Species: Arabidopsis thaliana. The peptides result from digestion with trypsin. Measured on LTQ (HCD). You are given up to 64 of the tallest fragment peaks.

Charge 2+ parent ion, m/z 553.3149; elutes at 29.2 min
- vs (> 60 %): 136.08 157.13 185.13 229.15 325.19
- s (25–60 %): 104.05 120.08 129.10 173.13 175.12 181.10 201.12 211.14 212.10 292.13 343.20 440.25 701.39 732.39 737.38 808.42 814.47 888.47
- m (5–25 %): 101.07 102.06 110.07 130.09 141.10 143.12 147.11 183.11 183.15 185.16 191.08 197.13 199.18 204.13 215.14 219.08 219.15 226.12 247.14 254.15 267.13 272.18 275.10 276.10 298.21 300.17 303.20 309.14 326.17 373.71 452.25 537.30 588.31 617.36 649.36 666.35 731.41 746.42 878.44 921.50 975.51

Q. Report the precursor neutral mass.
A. From (m/z − 1.00728) × 2 we get 1104.615 Da.

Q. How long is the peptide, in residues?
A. Residue count: 11.

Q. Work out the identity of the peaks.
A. 229.15 -> y2-NH3, 136.08 -> Y immonium, 157.13 -> a2, 185.13 -> b2, 808.42 -> y8, 292.13 -> internal YAG, 737.38 -> y7, 732.39 -> b7, 129.10 -> y1-H2O, 147.11 -> y1, 921.50 -> y9, 666.35 -> y6, 298.21 -> b3, 303.20 -> y3, 452.25 -> y9-H2O²⁺, 537.30 -> y5, 130.09 -> y1-NH3, 102.06 -> E immonium

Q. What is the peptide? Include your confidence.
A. ALIAAEYAGVK
Confidence: confident

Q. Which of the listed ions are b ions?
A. b2, b3 and b7.

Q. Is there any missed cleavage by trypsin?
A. No site was missed.

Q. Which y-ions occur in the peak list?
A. y1, y3, y5, y6, y7, y8 and y9.

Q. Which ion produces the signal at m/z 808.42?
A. m/z 808.42: y8, the last 8 residues (AAEYAGVK), charge 1+.